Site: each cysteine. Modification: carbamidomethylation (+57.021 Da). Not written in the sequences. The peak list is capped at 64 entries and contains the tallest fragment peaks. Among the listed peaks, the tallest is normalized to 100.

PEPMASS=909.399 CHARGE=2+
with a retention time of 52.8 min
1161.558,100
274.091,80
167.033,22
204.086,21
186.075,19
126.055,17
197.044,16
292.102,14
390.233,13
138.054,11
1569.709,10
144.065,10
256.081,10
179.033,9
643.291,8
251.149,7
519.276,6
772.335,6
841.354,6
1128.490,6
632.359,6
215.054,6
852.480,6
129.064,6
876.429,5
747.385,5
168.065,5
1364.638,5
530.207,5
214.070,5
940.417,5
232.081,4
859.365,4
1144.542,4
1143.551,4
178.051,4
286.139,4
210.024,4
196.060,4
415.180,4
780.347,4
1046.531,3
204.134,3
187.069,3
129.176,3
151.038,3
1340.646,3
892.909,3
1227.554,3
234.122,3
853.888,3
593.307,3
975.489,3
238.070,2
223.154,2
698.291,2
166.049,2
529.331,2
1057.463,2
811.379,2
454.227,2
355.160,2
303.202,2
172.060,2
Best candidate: DAVEDLES(+656.23)VGK
Probability correct: 0.90
Also possible: none in contention
Mods: O-linked sugar of composition HexNAc1Hex1NeuAc1 on S8 | Formula: C73H120N14O39 | Share of listed intensity explained: 65% | Protein: Dermcidin (DCD, P81605) | Neutral mass: 1816.783 Da
Annotated peaks:
204.134 y2
303.202 y3
390.233 y4
519.276 y5
632.359 y6
747.385 y7
876.429 y8
975.489 y9
1046.531 y10
187.069 b2
286.139 b3
415.180 b4
530.207 b5
643.291 b6
772.335 b7
859.365 b8
841.354 b8-H2O
940.417 b9-H2O
138.054 HexNAc fragment oxonium
144.065 HexNAc fragment oxonium
168.065 HexNAc-2H2O oxonium
186.075 HexNAc-H2O oxonium
204.086 HexNAc oxonium
274.091 NeuAc-H2O oxonium
292.102 NeuAc oxonium
1161.558 Y0
1364.638 Y1

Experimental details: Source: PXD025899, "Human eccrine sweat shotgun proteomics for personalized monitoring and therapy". The sample comes from Homo sapiens. Proteins were proteolysed with trypsin. The instrument in this experiment was Q Exactive Plus; ions were fragmented by HCD.